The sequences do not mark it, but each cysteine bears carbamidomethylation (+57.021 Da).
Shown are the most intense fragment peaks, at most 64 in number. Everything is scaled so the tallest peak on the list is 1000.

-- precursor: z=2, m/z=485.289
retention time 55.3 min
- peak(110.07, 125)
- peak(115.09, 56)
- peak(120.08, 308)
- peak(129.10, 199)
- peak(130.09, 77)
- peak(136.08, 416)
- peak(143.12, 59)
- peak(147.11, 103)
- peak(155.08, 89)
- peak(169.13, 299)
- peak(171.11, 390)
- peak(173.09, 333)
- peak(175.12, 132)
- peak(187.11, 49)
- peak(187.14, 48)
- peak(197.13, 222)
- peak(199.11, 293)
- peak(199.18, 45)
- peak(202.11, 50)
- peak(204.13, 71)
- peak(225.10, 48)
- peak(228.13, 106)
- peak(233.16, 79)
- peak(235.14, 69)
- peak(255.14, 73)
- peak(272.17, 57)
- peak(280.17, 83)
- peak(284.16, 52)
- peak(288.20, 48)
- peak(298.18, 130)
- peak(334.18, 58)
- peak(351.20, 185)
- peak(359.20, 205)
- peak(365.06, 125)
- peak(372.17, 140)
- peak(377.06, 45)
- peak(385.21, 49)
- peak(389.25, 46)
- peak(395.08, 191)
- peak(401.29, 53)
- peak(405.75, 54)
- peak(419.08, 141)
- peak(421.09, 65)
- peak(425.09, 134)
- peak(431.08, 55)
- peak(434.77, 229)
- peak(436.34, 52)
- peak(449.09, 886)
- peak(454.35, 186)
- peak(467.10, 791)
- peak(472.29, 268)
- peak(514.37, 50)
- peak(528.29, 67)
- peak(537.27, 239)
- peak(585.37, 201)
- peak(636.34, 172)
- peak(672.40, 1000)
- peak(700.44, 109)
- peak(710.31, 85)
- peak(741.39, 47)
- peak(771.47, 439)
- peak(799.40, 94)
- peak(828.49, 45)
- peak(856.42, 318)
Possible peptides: {"TPVSLLSPR": "almost certain"}
PTMs: none
Molecular formula: C43H76N12O13
Calculated mass: 968.5655 Da
From protein: Negative regulator of Ofd1/Enhancer of translation termination 1 (A0A0F7SUA6)
Species: Phaffia rhodozyma
Ion assignments: 171.11: a2, 175.12: y1, 199.11: b2, 228.13: y4-17(2+), 255.14: y2-17, 272.17: y2, 280.17: b3-18, 284.16: int. PVS, 298.18: b3, 359.20: y3, 385.21: b4, 434.77: y8(2+), 472.29: y4, 585.37: y5, 672.40: y6, 771.47: y7
Probable co-eluting peptide: IGYVGEFGK (2+), giving 147.11: y1, 204.13: y2, 334.18: b3, 351.20: y3, 537.27: y5, 636.34: y6, 799.40: y7, 856.42: y8

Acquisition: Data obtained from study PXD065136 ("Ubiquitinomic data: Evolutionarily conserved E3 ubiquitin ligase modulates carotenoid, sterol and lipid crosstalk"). Origin (species): Phaffia rhodozyma. The study asks how the E3 ubiquitin ligase PTR1 regulates carotenoid, sterol and lipid metabolism in the astaxanthin-producing yeast Xanthophyllomyces dendrorhous. Ubiquitinated peptides from wild-type strain CBS 6938 cells were compared with those from a PTR1-disrupted mutant. Sample details: strain: CBS 6938; material: cells; time: 12 h culture; extract: K-ε-GG ubiquitin remnant peptide enrichment. Proteins were proteolysed with trypsin. Precursors were fragmented using HCD; instrument: Q Exactive HF-X.